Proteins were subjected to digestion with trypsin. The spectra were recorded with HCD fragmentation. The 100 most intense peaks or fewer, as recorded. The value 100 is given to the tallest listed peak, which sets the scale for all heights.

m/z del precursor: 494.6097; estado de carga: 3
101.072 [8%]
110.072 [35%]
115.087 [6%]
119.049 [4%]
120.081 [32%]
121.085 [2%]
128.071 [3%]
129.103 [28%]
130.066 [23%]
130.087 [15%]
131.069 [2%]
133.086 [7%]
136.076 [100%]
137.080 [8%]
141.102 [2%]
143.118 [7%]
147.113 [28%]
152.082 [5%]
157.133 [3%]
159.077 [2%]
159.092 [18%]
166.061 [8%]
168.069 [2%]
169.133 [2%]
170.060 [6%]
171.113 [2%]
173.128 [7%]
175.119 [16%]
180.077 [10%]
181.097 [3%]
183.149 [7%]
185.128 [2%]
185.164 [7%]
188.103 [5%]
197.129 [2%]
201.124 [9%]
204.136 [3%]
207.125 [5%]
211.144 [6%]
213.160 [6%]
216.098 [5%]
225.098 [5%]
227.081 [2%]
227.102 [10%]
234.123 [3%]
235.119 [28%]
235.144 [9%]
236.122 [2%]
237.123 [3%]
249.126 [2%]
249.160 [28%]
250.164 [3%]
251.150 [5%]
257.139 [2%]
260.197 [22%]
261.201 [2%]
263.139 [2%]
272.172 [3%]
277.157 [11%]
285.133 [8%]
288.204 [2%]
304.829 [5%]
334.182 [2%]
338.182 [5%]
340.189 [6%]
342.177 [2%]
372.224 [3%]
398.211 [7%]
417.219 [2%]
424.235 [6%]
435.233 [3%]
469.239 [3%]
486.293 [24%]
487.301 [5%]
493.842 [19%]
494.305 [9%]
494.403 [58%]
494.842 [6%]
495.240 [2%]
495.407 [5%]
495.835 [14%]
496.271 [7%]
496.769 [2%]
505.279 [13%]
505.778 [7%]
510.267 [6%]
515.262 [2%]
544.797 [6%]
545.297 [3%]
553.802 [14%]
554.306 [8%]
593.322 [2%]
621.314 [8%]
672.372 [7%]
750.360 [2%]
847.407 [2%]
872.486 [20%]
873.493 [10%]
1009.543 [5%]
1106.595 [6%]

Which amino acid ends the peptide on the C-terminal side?
K, lysine.

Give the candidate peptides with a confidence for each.
1) LYVPHSLWPQ(deam)IK 99%

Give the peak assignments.
110.072 [imm(H)] | 129.103 [y_1-H2O] | 130.087 [y_1-NH3] | 136.076 [imm(Y)] | 137.080 [imm(Y) isotope] | 147.113 [y_1] | 159.092 [imm(W)] | 169.133 [internal-VP-CO] | 173.128 [internal-SL-CO] | 197.129 [internal-VP] | 201.124 [internal-SL] | 207.125 [internal-PH-CO] | 225.098 [internal-HS] | 227.102 [internal-PQ(deam)] | 235.119 [internal-PH] | 235.144 [internal-YV-CO] | 236.122 [internal-PH isotope] | 249.160 [a_2] | 250.164 [a_2 isotope] | 260.197 [y_2] | 261.201 [y_2 isotope] | 263.139 [internal-YV] | 277.157 [b_2] | 338.182 [internal-HSL] | 340.189 [internal-PQ(deam)I] | 435.233 [internal-PHSL] | 486.293 [y_4] | 487.301 [y_4 isotope] | 496.271 [y_8-H2O++] | 496.769 [y_8-H2O++ isotope] | 505.279 [y_8++] | 505.778 [y_8++ isotope] | 544.797 [y_9-H2O++] | 545.297 [y_9-H2O++ isotope] | 553.802 [y_9++] | 554.306 [y_9++ isotope] | 621.314 [internal-PHSLW] | 672.372 [y_5] | 872.486 [y_7] | 873.493 [y_7 isotope] | 1009.543 [y_8] | 1106.595 [y_9]

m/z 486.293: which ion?
It is y_4 at m/z 486.293: the last 4 residues (PQIK), charge 1+.

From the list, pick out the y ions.
y1, y2, y4, y5, y7, y8 and y9.

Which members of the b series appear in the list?
b2.